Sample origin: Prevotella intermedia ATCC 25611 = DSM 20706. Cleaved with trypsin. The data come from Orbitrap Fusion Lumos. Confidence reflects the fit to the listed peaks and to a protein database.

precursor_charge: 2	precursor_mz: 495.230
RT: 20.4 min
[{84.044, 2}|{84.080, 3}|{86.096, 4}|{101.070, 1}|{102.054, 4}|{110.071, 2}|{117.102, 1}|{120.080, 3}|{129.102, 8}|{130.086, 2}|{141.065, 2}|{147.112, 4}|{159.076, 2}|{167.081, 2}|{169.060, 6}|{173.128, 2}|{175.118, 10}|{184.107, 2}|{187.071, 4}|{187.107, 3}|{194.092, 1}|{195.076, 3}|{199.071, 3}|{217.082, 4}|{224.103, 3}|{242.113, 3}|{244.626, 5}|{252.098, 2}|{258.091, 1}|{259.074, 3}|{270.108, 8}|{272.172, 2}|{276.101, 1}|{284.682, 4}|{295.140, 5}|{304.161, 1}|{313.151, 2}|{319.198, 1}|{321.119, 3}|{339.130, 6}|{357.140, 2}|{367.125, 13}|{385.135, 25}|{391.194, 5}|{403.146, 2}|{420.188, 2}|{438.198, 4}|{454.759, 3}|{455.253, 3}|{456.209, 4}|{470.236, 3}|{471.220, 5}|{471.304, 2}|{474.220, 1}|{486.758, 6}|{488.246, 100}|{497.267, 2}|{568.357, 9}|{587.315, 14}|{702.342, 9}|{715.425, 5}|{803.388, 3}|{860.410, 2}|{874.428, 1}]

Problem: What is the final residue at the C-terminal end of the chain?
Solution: Arginine, symbol R.

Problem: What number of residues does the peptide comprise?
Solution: Peptide length = 9 residues.

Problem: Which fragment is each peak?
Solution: 84.044 [immonium E-H2O], 102.054 [a1+], 159.076 [a2+], 169.060 [b2-H2O+], 175.118 [y1+], 187.071 [b2+], 199.071 [internal TD-H2O], 217.082 [internal TD], 244.626 [y4++], 270.108 [b3-H2O+], 304.161 [y2+], 385.135 [b4-H2O+], 391.194 [y3+], 403.146 [b4+], 470.236 [y4-H2O+], 471.220 [y4-NH3+], 488.246 [y4+], 587.315 [y5+], 702.342 [y6+], 803.388 [y7+], 860.410 [y8+]

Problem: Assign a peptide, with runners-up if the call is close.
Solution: EGTDVPSER, confident, 99%

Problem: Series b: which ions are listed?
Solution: b2 and b4.

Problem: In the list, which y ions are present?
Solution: y1, y2, y3, y4, y5, y6, y7 and y8.

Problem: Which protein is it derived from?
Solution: Transcription antitermination factor NusB (PIOMA14_I_0875, A0A0S3UIZ9), residues 108 to 116; number of other genes with the same peptide: 2.

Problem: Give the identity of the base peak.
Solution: That peak, m/z 488.246, is y4+: the last 4 residues (PSER), charge 1+.